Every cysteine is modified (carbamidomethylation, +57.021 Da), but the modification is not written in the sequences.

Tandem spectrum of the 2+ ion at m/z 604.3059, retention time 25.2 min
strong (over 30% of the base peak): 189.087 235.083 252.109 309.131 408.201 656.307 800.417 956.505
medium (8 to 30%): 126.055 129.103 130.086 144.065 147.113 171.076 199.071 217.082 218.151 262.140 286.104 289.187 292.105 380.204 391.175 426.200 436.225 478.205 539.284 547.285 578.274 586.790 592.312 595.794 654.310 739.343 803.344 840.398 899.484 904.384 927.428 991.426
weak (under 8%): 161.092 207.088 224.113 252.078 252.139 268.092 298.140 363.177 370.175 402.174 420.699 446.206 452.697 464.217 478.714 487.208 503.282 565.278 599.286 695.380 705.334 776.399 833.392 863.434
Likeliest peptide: NHGVPAEQIDK (0.99)
Formula: C51H82N16O18
Share of listed intensity explained: 53%
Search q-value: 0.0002
Measured neutral mass: 1206.597 Da
Residues the ladder does not order: P5-E7
Fragment assignments: y1-H2O at 129.103, y1-NH3 at 130.086, y1 at 147.113, a2 at 224.113, b2-NH3 at 235.083, b2 at 252.109, y2 at 262.140, b3-NH3 at 292.105, int(PAE) at 298.140, b3 at 309.131, a4 at 380.204, b4-NH3 at 391.175, b4 at 408.201, int(PAEQ) at 426.200, y4 at 503.282, int(PAEQI) at 539.284, y10(2+) at 547.285, p-NH3(2+) at 595.794, int(PAEQID) at 654.310, b7 at 705.334, y7 at 800.417, b8 at 833.392, y8 at 899.484, y9 at 956.505

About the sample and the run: The study's record names Ramazzottius varieornatus and Hypsibius exemplaris. Storage cells from 100 starved adults per replicate isolated in HBSS, filtered (35 µm), processed with iST kit (lysis, trypsin digestion); nanoLC C18 120 min gradient, Orbitrap Exploris 480 with FAIMS (CV -45/-60), DDA HCD. Sample details: material: storage cells; treatment: starved 48 h. Digestion: trypsin. Fragment spectra were generated by HCD and measured on Orbitrap Exploris 480.